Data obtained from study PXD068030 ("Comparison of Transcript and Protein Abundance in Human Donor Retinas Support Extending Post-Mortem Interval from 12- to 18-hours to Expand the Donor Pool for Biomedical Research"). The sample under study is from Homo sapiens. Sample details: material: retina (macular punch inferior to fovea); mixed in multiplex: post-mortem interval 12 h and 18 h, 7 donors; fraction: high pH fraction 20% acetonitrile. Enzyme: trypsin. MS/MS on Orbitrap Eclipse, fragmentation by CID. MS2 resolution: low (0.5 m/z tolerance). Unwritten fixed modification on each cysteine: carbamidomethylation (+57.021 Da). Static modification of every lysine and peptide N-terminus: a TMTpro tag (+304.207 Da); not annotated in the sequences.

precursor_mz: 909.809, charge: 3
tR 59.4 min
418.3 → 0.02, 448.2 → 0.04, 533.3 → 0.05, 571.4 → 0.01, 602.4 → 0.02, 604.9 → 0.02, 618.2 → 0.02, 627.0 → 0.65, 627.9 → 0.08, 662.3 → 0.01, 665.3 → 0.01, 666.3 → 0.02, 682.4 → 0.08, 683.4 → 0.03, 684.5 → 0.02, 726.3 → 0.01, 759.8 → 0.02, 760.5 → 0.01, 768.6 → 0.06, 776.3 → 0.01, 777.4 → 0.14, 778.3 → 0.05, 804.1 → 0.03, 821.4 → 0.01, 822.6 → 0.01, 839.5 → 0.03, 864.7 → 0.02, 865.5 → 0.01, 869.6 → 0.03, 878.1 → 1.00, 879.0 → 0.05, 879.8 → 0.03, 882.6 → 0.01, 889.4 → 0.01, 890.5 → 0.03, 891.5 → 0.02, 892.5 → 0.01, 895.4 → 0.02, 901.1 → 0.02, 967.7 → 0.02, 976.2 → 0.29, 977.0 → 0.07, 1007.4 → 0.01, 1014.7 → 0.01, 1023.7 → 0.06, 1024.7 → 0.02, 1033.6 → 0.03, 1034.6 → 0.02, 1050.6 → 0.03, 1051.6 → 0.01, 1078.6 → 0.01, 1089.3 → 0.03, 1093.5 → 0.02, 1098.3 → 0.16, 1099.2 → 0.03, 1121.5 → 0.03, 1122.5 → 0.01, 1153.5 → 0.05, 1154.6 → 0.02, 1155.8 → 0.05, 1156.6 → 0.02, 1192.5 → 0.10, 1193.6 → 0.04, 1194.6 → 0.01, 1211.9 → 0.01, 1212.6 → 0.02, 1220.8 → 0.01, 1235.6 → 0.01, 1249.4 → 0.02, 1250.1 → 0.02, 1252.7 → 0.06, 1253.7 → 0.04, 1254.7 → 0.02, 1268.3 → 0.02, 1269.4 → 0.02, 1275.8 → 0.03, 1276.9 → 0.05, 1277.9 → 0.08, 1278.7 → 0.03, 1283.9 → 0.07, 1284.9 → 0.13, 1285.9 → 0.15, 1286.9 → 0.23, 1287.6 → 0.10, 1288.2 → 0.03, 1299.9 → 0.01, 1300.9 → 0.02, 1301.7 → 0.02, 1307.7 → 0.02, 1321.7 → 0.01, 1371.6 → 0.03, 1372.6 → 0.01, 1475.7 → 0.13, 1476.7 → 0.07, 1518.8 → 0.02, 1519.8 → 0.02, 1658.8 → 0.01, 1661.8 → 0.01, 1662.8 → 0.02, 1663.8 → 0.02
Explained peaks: 682.4 = y6, 1252.7 = y12, 627.0 = y12++, 768.6 = y15++, 804.1 = y16++, 839.5 = y17++, 976.2 = y19++, 1033.6 = y20++, 1098.3 = y21++, 1155.8 = y22++, 533.3 = b2, 777.4 = b4, 890.5 = b5, 1050.6 = b6, 1121.5 = b7, 1192.5 = b8, 1475.7 = b11, 1023.7 = b17++, 683.4 = y6 isotope, 778.3 = b4 isotope, 891.5 = b5 isotope, 1051.6 = b6 isotope, 1122.5 = b7 isotope, 1193.6 = b8 isotope, 1253.7 = y12 isotope, 1476.7 = b11 isotope
Best hit: LDEDLCAAPAN(deam)GGNVSRPPVTLR
P(correct): 90%
Close rivals: -
Chemical formula: C109[13C]7H192N32[15N]2O39S
Monoisotopic mass: 2726.3982 Da
Intensity explained: 42%
Protein match: Poly(rC)-binding protein 4 (PCBP4, P57723)
Taxon: Homo sapiens
Precursor neutral mass: 2726.405 Da